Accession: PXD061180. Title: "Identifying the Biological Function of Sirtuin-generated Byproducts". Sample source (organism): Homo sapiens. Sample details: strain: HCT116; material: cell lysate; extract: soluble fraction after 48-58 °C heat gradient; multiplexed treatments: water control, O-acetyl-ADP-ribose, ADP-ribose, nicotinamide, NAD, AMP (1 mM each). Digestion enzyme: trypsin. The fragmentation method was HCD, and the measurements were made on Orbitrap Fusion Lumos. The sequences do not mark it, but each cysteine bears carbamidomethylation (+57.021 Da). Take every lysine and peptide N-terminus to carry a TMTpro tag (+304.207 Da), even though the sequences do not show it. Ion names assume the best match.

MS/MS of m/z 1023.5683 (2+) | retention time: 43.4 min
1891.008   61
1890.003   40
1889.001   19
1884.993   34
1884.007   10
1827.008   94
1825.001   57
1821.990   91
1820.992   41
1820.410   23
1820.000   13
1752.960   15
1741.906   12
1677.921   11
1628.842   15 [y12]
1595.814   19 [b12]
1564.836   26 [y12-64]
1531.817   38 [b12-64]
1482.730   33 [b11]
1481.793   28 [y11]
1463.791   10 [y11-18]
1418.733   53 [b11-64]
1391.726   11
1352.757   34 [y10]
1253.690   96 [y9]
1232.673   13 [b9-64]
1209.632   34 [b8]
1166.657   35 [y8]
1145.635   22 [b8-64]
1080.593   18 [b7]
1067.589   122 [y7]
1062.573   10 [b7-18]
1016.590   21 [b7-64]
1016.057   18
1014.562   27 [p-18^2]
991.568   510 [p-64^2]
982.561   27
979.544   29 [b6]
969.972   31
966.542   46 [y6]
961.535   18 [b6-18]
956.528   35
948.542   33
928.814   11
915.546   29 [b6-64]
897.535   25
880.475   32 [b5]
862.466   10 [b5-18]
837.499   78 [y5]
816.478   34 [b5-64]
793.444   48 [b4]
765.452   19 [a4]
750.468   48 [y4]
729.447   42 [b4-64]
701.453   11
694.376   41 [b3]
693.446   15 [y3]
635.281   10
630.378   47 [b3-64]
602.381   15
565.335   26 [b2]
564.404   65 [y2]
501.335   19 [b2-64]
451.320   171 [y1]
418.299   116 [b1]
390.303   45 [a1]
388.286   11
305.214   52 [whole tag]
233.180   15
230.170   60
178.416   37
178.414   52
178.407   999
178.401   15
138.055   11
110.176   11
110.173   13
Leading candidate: LM(+15.99)EVSVTESGEIK [very strong]
Modifications: oxidation on M2 | Calculated monoisotopic mass: 2045.1212 Da | Mass error: +0.4 ppm | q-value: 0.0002 | Protein: Lysine-specific demethylase 3B (KDM3B, Q7LBC6) | Organism: Homo sapiens | Stretches of unproven order: none